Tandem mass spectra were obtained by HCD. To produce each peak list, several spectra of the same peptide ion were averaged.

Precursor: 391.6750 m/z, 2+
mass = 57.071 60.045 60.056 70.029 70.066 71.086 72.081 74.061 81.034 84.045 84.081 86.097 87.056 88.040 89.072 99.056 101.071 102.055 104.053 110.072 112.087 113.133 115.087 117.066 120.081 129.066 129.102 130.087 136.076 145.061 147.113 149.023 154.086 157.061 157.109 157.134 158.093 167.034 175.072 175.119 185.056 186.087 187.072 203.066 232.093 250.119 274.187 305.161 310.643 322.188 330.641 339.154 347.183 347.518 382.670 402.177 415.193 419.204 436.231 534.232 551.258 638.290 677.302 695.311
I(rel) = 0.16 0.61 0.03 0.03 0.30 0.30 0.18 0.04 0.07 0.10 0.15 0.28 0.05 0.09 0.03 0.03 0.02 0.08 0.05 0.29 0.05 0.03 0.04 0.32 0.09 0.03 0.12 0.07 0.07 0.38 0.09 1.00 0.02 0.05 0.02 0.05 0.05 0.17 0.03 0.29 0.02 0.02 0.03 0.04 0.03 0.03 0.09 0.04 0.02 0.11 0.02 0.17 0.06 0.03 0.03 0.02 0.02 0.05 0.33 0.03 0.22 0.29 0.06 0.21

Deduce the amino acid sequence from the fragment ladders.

The precursor has m/z 391.6750 and charge 2+, which gives a neutral mass of 781.335 Da.

y ions, from the C-terminus, starting at water plus a proton (19.018):
y1 175.119: +156.101 = R
y2 322.188: +147.069 = F
y3 436.231: +114.043 = N
y4 551.258: +115.027 = D
y5 638.290: +87.032 = S
y6 695.311: +57.021 = G
MH+ exceeds the last y ion by 87.03, corresponding to S

Series: b; read from: N-terminus; start: a proton (1.007):
b2 145.061: +144.054 = a gap (could be G + S, in either order)
b3 232.093: +87.032 = S

The peptide matched here is SGSDNFR; its mass is calculated as 781.335 Da.

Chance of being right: 99%
Fragment matches:
60.045,a1
87.056,imm. N
88.040,imm. D
112.087,imm. R-NH3
117.066,a2
120.081,imm. F
145.061,b2
157.109,y1-H2O
158.093,y1-NH3
175.072,internal-SD-CO
175.119,y1
185.056,internal-SD-H2O
203.066,internal-SD
232.093,b3
305.161,y2-NH3
310.643,y5-H2O^2
322.188,y2
339.154,y6-H2O^2
382.670,p-H2O^2
419.204,y3-NH3
436.231,y3
534.232,y4-NH3
551.258,y4
638.290,y5
677.302,y6-H2O
695.311,y6